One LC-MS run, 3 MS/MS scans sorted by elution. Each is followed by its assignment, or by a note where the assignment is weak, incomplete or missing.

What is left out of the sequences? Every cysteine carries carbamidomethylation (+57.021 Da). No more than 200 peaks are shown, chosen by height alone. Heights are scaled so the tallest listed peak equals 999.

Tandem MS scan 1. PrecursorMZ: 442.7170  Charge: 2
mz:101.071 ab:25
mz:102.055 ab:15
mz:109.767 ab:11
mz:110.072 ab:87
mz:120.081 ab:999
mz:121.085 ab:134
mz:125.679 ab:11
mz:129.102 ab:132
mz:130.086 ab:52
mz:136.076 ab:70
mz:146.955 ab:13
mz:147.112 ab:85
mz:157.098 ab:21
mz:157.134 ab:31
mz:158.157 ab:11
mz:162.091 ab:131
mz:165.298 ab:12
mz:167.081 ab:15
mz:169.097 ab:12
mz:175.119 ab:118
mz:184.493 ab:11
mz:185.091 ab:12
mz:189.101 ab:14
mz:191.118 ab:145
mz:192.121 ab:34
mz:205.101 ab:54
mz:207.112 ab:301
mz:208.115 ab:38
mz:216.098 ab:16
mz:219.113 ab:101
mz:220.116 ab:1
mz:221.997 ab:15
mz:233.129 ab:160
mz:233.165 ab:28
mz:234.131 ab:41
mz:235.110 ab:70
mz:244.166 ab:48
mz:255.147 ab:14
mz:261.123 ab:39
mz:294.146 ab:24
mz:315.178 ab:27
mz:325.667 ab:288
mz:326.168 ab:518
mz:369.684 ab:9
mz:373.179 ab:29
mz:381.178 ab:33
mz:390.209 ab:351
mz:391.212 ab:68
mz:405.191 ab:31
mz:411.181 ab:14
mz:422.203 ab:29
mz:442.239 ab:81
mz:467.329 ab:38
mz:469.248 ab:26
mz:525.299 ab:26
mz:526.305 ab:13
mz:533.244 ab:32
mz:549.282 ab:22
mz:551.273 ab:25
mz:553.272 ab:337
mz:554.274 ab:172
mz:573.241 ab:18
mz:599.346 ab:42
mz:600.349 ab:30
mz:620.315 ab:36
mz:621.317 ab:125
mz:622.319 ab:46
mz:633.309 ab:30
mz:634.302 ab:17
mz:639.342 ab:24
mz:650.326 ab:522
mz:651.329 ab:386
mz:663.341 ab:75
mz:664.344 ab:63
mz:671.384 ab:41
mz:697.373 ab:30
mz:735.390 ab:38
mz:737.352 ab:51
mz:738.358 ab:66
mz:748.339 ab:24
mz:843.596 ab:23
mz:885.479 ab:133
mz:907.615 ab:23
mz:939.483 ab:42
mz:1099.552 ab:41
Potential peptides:
1) FSPYSQR (0.80)
2) none of these (0.20)
Neutral mass: 883.419 Da
Annotated peaks: imm. F at 120.081, y5 at 650.326, y5 isotope at 651.329, y3 at 390.209, y4 at 553.272, a2 at 207.112, y5++ at 325.667, y4 isotope at 554.274, int(PY-CO) at 233.129, imm. F isotope at 121.085, y1 at 175.119, b2 at 235.110, imm. Y at 136.076, y3 isotope at 391.212, y6 at 737.352, int(PY-CO) isotope at 234.131, int(PY) at 261.123, a2 isotope at 208.115, y3-NH3 at 373.179, imm. Q at 101.071, int(SP-CO) at 157.098, int(SQ) at 216.098, int(SP-H2O) at 167.081, int(SP) at 185.091

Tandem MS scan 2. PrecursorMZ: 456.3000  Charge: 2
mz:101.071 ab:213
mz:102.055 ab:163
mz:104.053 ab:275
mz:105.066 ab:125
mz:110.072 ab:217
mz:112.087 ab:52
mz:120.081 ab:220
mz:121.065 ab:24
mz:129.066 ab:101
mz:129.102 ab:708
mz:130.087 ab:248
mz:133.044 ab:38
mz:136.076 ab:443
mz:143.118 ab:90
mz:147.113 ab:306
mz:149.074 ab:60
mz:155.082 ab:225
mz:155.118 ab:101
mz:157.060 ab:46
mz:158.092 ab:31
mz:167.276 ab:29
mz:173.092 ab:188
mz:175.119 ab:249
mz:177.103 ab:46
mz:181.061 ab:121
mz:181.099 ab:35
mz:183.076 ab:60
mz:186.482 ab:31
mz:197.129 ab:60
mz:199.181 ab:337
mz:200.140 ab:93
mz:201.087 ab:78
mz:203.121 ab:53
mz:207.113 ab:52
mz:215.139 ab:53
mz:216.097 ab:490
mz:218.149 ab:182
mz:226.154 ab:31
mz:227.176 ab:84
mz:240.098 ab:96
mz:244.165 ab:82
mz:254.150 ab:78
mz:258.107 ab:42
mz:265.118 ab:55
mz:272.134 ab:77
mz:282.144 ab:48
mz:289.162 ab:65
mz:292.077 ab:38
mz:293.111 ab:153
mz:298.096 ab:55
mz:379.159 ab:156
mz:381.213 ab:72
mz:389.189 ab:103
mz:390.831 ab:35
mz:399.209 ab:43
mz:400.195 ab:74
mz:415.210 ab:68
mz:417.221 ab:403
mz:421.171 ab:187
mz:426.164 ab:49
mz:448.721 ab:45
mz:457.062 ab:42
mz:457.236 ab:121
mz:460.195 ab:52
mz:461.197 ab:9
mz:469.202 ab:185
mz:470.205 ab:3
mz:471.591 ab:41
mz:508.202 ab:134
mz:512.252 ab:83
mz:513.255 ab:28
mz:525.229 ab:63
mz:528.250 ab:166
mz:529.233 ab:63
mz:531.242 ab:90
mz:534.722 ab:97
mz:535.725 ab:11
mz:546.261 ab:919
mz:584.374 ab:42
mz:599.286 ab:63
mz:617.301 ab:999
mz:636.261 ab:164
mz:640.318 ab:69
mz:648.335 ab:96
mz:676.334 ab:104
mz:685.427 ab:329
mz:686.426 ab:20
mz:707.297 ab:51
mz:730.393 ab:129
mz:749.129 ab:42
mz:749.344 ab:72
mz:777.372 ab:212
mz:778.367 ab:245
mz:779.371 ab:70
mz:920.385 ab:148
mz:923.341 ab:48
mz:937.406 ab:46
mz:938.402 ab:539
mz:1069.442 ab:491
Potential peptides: no peptide assigned
Neutral mass: 910.585 Da

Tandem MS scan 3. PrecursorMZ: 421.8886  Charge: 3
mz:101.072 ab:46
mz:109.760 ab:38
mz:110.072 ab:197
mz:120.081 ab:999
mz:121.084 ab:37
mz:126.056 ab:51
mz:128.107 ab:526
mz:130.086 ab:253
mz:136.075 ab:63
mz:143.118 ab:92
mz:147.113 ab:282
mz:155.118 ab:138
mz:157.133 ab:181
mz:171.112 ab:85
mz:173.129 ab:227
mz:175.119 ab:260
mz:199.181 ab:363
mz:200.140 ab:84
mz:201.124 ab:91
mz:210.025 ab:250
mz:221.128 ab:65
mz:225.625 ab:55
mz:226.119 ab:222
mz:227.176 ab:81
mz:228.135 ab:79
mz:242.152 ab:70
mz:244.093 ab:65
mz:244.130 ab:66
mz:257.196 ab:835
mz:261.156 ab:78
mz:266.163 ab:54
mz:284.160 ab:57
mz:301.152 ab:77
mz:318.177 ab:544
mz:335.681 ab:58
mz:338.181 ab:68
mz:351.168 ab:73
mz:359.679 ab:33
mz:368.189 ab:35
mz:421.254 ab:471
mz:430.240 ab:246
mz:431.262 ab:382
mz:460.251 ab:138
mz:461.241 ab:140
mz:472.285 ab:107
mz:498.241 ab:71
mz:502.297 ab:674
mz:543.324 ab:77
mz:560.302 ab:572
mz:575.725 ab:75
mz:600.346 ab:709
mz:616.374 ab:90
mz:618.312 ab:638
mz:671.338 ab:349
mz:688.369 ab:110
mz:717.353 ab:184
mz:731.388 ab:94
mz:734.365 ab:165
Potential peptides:
1) KHTM(+15.99)TFALGNK (0.95)
PTMs: oxidation on M4
Chemical formula: C55H90N16O16S
Share of listed intensity explained: 31%
Backbone bonds with an ion: 6 of 10
Species: Drosophila melanogaster
Neutral mass: 1262.644 Da
Annotated peaks: imm. F at 120.081, y5 at 502.297, y3 at 318.177, y4 at 431.262, y1 at 147.113, y1-NH3 at 130.086, imm. H at 110.072, y2 at 261.156, y3-NH3 at 301.152, int(ALG) at 242.152, y2-NH3 at 244.130, b2 at 266.163, imm. F isotope at 121.084

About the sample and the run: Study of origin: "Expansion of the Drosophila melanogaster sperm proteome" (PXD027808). The sample under study is from Drosophila melanogaster. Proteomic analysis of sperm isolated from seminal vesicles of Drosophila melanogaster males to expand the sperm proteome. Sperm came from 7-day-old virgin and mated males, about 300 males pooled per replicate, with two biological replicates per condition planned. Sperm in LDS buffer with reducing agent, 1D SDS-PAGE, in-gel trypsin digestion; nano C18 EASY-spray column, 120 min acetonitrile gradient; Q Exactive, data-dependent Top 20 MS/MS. Recorded for this sample: strain: w1118; material: sperm from seminal vesicles; time: 7 days old; medium: cornmeal medium. For digestion, trypsin was used. Measurements were performed with Q Exactive as the instrument.